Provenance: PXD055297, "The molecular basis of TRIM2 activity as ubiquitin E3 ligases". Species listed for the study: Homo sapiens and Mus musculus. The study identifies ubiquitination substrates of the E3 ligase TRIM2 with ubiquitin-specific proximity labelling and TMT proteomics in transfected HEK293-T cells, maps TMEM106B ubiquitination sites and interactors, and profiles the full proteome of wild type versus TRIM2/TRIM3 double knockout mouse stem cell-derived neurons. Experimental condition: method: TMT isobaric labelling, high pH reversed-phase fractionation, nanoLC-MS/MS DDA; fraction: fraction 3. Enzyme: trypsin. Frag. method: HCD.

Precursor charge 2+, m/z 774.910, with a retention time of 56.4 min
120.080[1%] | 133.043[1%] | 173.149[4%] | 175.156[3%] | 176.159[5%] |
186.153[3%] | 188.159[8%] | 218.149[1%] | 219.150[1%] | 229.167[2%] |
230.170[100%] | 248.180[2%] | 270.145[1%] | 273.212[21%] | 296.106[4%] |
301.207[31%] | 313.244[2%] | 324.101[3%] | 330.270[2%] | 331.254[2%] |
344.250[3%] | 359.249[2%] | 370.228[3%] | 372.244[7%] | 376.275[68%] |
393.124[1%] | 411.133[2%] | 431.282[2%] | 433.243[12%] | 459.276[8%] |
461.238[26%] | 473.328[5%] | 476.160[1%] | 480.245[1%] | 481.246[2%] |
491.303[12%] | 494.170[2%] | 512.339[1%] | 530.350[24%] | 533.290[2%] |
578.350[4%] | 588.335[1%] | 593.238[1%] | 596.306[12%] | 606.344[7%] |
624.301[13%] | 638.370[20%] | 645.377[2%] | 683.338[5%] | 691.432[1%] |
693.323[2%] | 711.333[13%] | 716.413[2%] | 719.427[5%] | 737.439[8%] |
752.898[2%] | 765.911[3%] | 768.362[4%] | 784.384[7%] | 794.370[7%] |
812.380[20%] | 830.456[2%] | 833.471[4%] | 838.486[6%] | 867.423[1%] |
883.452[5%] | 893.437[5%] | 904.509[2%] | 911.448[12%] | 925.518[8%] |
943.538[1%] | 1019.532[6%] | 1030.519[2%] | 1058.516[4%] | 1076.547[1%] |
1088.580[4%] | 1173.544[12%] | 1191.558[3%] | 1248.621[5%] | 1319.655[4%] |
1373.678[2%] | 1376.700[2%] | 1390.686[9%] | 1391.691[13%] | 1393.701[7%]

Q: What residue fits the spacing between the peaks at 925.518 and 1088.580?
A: A difference of 163.062 is observed; it matches tyrosine (Y), residue mass 163.063.

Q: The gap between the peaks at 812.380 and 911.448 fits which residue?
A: A gap of 99.068 fits valine (V), residue mass 99.068.

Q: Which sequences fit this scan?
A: [TMT6plex]-AC[Carbamidomethyl]YSTVFDK[TMT6plex] 99%

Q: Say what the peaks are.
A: 230.170 is intact tag | 376.275 is y1 | 301.207 is b1 | 461.238 is b2 | 273.212 is a1 | 638.370 is y3 | 812.380 is b5 | 711.333 is b4 | 624.301 is b3 | 1173.544 is b8 | 433.243 is a2 | 596.306 is a3 | 911.448 is b6 | 491.303 is y2 | 925.518 is y6 | 737.439 is y4 | 794.370 is b5-H2O | 784.384 is a5 | 838.486 is y5 | 883.452 is a6 | 1248.621 is y8 | 719.427 is y4-H2O | 683.338 is a4 | 893.437 is b6-H2O | 296.106 is int. C[Carbamidomethyl]Y-CO | 1058.516 is b7 | 1088.580 is y7 | 324.101 is int. C[Carbamidomethyl]Y | 765.911 is parent-H2O++ | 693.323 is b4-H2O | 411.133 is int. C[Carbamidomethyl]YS | 359.249 is y1-NH3 | 1030.519 is a7 | 133.043 is imm(C(cam)) | 393.124 is int. C[Carbamidomethyl]YS-H2O | 120.080 is imm(F)